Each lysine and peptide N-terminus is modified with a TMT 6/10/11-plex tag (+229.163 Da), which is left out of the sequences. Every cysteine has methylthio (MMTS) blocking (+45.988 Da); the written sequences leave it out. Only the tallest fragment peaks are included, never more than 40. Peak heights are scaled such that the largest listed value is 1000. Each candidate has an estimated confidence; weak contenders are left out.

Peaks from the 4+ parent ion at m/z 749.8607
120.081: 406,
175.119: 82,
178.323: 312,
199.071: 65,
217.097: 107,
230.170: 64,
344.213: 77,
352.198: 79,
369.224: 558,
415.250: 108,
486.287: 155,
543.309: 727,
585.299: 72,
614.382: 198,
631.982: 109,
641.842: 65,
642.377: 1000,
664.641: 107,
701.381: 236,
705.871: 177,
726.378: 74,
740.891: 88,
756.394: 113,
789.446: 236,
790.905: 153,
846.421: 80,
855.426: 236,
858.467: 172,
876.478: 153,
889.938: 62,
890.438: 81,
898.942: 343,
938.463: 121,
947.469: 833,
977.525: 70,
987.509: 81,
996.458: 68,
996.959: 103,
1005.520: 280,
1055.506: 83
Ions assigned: 175.12 is y1+ +R; 369.22 is y3+ +PP; 726.38 is y6+ +EVE; 585.30 is y10++; 641.84 is y11++ +I; 705.87 is y13++ +GA; 756.39 is y14++ +T; 996.46 is y18++; 664.64 is y18+++; 344.21 is b1+ +N; 415.25 is b2+ +A; 486.29 is b3+ +A; 543.31 is b4+ +G; 642.38 is b5+ +V; 789.45 is b6+ +F; 876.48 is b7+ +S; 1005.52 is b8+ +E; 352.20 is y3-NH3+; 790.91 is y15-H3PO4++; 855.43 is y16-H3PO4++; 898.94 is y17-H3PO4++; 947.47 is y18-H3PO4++; 1055.51 is y20-H3PO4++; 858.47 is b7-H2O+; 987.51 is b8-H2O+; 614.38 is a5+; 977.53 is a8+; 120.08 is Imm-F; 230.17 is tag ion; 996.96 is y18++ isotope
Interpretation: NAAGVFSEPSES(+79.97)TGAITARDEVEPPR
Posterior probability: 90%
Also possible: NAAGVFSEPSEST(+79.97)GAITARDEVEPPR (10%)
Localization is not certain.
PTMs: phosphorylation on S12 | Elemental formula: C121[13C]4H200N34[15N]O48P | Calculated monoisotopic mass: 2995.4127 Da | Precursor mass error: +0.3 ppm | Protein: Titin (Ttn, A2ASS6) | Taxon: Mus musculus

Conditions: The sample was sourced from Mus musculus. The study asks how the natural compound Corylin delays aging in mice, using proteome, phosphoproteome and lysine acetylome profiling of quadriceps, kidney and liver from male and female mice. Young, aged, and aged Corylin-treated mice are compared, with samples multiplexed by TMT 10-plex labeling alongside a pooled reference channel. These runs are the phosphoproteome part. The sample: strain: C57BL/6J; material: quadriceps muscle; extract: TiO2 phosphopeptide enrichment (acetyl-lysine flow-through); sex: male; mixed groups: young, aged, aged + Corylin, pooled reference. Cleavage enzyme: trypsin. Acquisition was done on Orbitrap Fusion Lumos.